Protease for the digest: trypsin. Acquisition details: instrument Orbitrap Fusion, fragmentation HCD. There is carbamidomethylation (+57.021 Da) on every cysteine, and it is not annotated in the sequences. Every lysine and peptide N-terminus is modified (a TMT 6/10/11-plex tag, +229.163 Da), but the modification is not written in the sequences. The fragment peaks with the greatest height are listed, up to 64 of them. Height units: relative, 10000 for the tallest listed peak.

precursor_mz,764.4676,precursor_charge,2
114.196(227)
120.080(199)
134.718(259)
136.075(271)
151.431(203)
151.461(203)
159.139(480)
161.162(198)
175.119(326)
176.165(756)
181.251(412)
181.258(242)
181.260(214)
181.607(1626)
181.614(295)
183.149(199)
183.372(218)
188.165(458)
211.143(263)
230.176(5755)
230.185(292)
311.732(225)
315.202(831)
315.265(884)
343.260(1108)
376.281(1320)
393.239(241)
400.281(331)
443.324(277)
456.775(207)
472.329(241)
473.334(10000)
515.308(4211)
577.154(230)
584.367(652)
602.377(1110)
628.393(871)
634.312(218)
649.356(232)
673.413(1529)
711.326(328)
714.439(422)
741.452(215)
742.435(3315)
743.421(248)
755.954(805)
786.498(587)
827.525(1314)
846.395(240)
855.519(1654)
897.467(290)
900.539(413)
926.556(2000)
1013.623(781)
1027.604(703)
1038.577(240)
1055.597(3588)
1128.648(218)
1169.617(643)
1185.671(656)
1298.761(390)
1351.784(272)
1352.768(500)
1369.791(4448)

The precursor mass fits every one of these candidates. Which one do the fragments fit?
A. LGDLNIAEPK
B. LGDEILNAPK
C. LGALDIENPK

LGDLNIAEPK, candidate A. Looking at matched b and y ions, we get 17 for A, 9 for B and 7 for C.

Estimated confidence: 0.99
Fragment ions: 315.265 [a1], 343.260 [b1], 376.281 [y1], 400.281 [b2], 473.334 [y2], 515.308 [b3], 584.367 [y3-H2O], 602.377 [y3], 628.393 [b4], 673.413 [y4], 714.439 [a5], 742.435 [b5], 755.954 [p-NH3++], 786.498 [y5], 827.525 [a6], 855.519 [b6], 900.539 [y6], 926.556 [b7], 1013.623 [y7], 1027.604 [a8], 1038.577 [b8-NH3], 1055.597 [b8], 1128.648 [y8], 1185.671 [y9]